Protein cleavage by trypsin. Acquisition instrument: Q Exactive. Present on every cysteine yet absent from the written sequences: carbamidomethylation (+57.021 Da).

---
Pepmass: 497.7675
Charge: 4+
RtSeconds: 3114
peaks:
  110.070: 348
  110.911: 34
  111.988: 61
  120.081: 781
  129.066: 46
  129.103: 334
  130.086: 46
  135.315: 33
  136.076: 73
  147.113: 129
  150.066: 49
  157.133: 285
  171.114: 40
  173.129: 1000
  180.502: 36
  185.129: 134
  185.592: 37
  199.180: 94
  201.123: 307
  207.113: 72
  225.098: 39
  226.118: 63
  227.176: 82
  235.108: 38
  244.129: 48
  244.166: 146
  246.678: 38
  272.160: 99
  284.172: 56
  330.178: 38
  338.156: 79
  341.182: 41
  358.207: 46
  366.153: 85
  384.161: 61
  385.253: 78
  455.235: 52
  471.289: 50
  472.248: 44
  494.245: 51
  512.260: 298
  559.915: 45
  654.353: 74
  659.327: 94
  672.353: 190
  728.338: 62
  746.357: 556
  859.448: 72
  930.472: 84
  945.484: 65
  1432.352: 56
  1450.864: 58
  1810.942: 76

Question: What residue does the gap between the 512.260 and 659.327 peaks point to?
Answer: The gap equals 147.067 and corresponds to phenylalanine (F), which has a residue mass of 147.068.

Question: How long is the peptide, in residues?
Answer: 20 residues.

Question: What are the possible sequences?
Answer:
  SLDKIDVSSIALSFGGGGHK (99%)

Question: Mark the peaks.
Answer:
- Imm-H, 110.070
- Imm-F, 120.081
- y1-H2O, 129.103
- y1-NH3, 130.086
- y1, 147.113
- int IA-CO, 157.133
- a2, 173.129
- int IA, 185.129
- b2, 201.123
- int SF-CO, 207.113
- int SF, 235.108
- int DK, 244.129
- int SIA, 272.160
- y2, 284.172
- y5, 455.235
- y6, 512.260
- b6-H2O, 654.353
- y7, 659.327
- b6, 672.353
- y8-H2O, 728.338
- y8, 746.357
- y9, 859.448
- y10, 930.472
- b9, 945.484

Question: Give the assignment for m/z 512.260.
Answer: m/z 512.260 represents y6, namely the last 6 residues (GGGGHK), charge 1+.

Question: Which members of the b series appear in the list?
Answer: b2, b6 and b9.

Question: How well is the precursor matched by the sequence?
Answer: Error in ppm: +1.7 (calculated m/z 497.7666).